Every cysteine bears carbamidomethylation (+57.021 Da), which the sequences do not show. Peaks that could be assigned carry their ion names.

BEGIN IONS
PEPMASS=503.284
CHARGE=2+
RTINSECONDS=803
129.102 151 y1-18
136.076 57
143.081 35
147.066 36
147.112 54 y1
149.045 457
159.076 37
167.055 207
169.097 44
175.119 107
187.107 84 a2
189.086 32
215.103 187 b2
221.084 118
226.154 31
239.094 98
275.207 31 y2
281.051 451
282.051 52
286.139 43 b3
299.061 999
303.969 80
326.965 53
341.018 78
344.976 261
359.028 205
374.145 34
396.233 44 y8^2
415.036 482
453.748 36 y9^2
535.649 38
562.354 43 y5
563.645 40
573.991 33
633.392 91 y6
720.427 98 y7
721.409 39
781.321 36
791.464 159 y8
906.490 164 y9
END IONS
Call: VN(+0.98)ASASSLKK
Probability correct: 0.99
Modifications: deamidation on N2 | Matched intensity: 22% | Cleavages seen: 7 of 9 | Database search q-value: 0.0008 | Measured neutral mass: 1004.553 Da | Stretches of unproven order: S6-L8

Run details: The sample material stems from Homo sapiens. Sample conditions: strain: RD cell line; EV-A71 strain H; material: cells; medium: DMEM with 2% FBS; treatment: EV-A71 infection + vehicle (PBS); dose: MOI 0.01; time: 24 h. enzyme=trypsin. Fragmentation: HCD; instrument: Q Exactive HF.